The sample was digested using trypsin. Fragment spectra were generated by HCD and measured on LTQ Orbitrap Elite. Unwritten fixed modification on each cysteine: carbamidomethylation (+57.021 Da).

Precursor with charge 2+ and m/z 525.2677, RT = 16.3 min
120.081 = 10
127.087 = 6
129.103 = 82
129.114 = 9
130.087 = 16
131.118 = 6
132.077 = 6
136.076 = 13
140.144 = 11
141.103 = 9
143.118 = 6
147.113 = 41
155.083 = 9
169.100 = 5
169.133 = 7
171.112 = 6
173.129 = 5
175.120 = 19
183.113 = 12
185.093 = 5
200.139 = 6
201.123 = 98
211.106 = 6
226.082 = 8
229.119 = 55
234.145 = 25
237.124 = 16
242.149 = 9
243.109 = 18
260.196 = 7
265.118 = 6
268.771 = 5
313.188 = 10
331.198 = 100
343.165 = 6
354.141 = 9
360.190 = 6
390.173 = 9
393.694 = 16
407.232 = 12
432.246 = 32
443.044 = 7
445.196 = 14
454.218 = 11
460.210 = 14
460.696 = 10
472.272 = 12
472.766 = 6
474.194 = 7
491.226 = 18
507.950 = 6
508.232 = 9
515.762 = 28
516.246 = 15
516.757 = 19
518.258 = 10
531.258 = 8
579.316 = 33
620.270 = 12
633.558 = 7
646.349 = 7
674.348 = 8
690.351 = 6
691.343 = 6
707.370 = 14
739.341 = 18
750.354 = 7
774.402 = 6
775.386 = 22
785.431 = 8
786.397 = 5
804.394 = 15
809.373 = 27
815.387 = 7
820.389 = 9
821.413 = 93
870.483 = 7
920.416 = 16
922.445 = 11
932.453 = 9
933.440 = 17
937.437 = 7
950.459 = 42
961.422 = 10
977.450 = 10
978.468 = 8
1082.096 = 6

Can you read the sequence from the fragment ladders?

The 2+ precursor ion, m/z 525.2677, has neutral mass 1048.521 Da.

y series from the C-terminal end, starting value H2O + H+ (19.018):
y1 147.113: +128.095 = K
y2 234.145: +87.032 = S
y3 331.198: +97.053 = P
y4 432.246: +101.048 = T
y5 579.316: +147.070 = F
y6 707.370: +128.054 = Q
y7 821.413: +114.043 = N
y8 950.459: +129.046 = E
Intact peptide (MH+) less the final y ion: 99.07 = V

b series, N-terminal residue first, counted from a proton (1.007):
b2 229.119: +228.112 = a mass that would fit D + L/I, or E + V, or M + P
b3 343.165: +114.046 = N

VENQFTPSK is the matched peptide, and its calculated mass is 1048.519 Da.

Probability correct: 0.99
What each peak is:
m/z 331.198: y3+
m/z 201.123: a2+
m/z 821.413: y7+
m/z 129.103: y1-H2O+
m/z 229.119: b2+
m/z 950.459: y8+
m/z 147.113: y1+
m/z 579.316: y5+
m/z 432.246: y4+
m/z 234.145: y2+
m/z 516.757: precursor-NH3++
m/z 243.109: NQ internal
m/z 491.226: NQFT internal
m/z 933.440: y8-NH3+
m/z 130.087: y1-NH3+
m/z 804.394: y7-NH3+
m/z 707.370: y6+
m/z 120.081: F immonium
m/z 313.188: y3-H2O+
m/z 932.453: y8-H2O+
m/z 343.165: b3+
m/z 690.351: y6-NH3+
m/z 211.106: b2-H2O+
m/z 185.093: PS internal